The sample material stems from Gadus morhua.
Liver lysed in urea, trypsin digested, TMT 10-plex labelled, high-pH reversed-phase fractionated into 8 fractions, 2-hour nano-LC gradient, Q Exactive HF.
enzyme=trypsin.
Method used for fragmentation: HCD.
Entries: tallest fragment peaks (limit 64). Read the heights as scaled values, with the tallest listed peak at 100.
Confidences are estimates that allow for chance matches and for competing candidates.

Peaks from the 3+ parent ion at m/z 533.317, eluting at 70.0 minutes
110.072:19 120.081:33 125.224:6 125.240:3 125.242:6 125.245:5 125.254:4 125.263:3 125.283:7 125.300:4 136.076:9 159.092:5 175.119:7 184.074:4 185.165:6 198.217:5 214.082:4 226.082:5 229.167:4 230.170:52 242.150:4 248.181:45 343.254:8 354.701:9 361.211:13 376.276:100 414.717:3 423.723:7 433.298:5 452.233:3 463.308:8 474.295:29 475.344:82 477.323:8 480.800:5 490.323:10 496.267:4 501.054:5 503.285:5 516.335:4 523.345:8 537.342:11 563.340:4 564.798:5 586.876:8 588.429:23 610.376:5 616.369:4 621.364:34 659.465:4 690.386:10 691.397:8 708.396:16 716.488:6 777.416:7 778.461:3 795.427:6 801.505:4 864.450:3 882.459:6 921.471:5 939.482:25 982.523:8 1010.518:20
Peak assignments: 376.28 = y1 +K[TMT6plex] | 475.34 = y2 +V | 588.43 = y3 +L | 659.47 = y4 +A | 716.49 = y5 +G | 361.21 = b1 +[TMT6plex]-M | 474.30 = b2 +L | 621.36 = b3 +F | 708.40 = b4 +S | 795.43 = b5 +S | 882.46 = b6 +S | 939.48 = b7 +G | 1010.52 = b8 +A | 690.39 = b4-H2O | 777.42 = b5-H2O | 864.45 = b6-H2O | 921.47 = b7-H2O | 982.52 = a8 | 242.15 = GAL internal | 120.08 = immonium F | 230.17 = intact tag
Candidate: [TMT6plex]-MLFSSSGALVK[TMT6plex], probability 0.99
Monoisotopic mass: 1596.9315 Da